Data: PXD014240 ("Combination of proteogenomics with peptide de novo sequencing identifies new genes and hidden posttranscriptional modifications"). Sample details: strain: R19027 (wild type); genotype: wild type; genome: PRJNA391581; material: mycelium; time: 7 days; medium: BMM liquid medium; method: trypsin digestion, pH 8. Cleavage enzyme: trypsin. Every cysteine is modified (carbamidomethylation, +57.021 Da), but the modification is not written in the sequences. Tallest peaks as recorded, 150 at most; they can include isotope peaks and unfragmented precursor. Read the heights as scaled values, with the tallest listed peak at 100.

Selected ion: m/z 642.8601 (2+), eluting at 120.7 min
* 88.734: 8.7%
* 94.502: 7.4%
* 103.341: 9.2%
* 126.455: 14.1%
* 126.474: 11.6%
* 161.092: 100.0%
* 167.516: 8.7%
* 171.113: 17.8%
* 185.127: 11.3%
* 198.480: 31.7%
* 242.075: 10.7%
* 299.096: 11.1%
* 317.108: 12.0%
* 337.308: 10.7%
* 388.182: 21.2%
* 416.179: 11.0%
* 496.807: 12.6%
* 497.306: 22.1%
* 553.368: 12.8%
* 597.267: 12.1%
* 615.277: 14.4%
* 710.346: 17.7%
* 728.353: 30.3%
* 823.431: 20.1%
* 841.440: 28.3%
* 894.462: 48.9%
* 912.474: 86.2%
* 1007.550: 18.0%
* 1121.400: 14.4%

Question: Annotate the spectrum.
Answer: {"161.09": "y2 +AA", "317.11": "b4", "416.18": "b5 +V", "615.28": "b8 +GAA", "728.35": "b9 +L", "841.44": "b10 +I", "912.47": "b11 +A", "242.08": "b3-H2O", "299.10": "b4-H2O", "597.27": "b8-H2O", "710.35": "b9-H2O", "823.43": "b10-H2O", "894.46": "b11-H2O", "1007.55": "b12-H2O", "388.18": "a5", "171.11": "internal VA", "185.13": "internal AL"}

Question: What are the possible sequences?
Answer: DGSGVGAALIALVAA
How sure: confident
Next best: nothing close

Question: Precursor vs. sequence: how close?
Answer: Referenced to the computed m/z of 642.8615, the error is -2.2 ppm.